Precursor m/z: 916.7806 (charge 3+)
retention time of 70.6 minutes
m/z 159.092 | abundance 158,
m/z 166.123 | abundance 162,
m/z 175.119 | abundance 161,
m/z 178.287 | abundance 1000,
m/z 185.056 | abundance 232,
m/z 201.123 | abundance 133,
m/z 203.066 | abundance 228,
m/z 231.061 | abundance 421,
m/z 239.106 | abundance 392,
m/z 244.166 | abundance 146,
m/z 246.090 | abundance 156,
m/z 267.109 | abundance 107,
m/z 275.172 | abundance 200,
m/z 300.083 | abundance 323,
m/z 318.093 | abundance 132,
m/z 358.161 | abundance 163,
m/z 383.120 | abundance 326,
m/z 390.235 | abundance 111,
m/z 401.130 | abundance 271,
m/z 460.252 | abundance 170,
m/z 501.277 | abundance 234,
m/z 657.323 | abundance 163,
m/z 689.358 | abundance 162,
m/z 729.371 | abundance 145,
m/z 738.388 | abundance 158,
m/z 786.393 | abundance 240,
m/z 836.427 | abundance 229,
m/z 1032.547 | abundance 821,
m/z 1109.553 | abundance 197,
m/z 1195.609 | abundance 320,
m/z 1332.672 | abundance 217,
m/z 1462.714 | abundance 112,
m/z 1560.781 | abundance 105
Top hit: DDSTLDEIWLVEHYPVFTQGQAGK
Reliability: probable, 90%
Matched intensity: 50%
Bonds covered: 10 of 23
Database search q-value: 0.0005
Protein's organism: Escherichia coli
Measured neutral mass: 2747.320 Da
Explained peaks: {"y(10)": 1032.55, "b(2)": 231.06, "b(3)-H2O": 300.08, "y(11)": 1195.61, "b(4)-H2O": 401.13, "y(8)": 836.43, "a(2)": 203.07, "y(12)": 1332.67, "y(3)": 275.17, "y(5)": 460.25, "internal-LDE": 358.16, "y(7)": 689.36, "imm(W)": 159.09, "b(3)": 318.09, "internal-EH": 267.11, "y(14)": 1560.78}

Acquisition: The material is from Escherichia coli. Sample conditions: run type: fraction series; strain: K12; material: affinity pull-down eluate from cell lysate; genotype: SPA-tagged nusG; treatment: anti-FLAG pull-down, bait NusG; extract: sulfo-SDA crosslinked tryptic peptides, peptide size exclusion fraction; fraction: SEC fraction 07. Protease: trypsin. Mass spectrometer used: Orbitrap Fusion Lumos.